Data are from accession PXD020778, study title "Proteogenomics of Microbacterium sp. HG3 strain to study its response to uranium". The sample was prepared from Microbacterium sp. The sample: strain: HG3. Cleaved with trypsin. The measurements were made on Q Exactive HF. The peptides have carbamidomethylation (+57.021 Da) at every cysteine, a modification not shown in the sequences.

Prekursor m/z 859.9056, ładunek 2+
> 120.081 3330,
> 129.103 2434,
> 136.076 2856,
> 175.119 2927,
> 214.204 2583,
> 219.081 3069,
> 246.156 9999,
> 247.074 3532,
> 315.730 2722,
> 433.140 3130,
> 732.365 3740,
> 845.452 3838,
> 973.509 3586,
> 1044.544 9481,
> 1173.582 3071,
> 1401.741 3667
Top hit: DMADLEAQLQAATDAR [confident]
Elemental formula: C69H115N21O28S | Theoretical neutral mass: 1717.7941 Da | Precursor error: +1.5 ppm | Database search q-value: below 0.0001 | Measured neutral mass: 1717.797 Da
Fragment annotation: y1 +R 175.12; y2 +A 246.16; y7 732.37; y8 +L 845.45; y9 +Q 973.51; y10 +A 1044.54; y11 +E 1173.58; b2 +DM 247.07; b4 +AD 433.14; a2 219.08